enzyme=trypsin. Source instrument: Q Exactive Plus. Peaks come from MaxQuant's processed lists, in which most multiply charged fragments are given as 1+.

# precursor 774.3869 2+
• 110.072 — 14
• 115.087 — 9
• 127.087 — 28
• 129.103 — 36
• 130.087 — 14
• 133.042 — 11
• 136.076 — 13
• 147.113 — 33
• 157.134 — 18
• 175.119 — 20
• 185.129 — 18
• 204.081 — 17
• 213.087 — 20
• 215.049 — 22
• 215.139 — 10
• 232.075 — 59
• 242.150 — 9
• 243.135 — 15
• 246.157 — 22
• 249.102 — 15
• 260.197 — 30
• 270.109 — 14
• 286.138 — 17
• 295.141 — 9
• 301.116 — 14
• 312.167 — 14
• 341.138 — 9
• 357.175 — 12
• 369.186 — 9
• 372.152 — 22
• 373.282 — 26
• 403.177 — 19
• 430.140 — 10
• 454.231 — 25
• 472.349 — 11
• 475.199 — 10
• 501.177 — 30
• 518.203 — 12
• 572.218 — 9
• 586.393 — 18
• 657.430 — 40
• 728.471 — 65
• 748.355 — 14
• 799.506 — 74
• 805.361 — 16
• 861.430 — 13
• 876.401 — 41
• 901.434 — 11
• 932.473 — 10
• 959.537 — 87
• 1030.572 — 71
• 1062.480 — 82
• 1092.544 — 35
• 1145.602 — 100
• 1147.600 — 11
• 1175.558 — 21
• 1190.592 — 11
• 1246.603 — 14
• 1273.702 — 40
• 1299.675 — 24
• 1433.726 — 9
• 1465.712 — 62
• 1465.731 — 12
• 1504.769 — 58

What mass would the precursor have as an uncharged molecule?
1546.759 Da, obtained as 2 × (m/z − 1.00728).

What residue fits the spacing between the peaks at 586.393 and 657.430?
The observed gap, 71.037, agrees with the residue mass of alanine (A), 71.037.

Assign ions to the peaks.
y11 (1145.602) | y9 (959.537) | y8 (799.506) | y10 (1030.572) | y7 (728.471) | b2 (232.075) | y6 (657.430) | y1-18 (129.103) | y1 (147.113) | y2 (260.197) | b4-17 (501.177) | y3 (373.282) | y12-17 (1299.675) | b3 (403.177) | y5 (586.393) | a2 (204.081) | y1-17 (130.087) | b4 (518.203) | y4 (472.349) | imm C(cam) (133.042) | b5-17 (572.218)

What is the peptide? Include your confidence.
AC[Carbamidomethyl]K[Carbamyl]DAC[Carbamidomethyl]AAANVLLK (90%)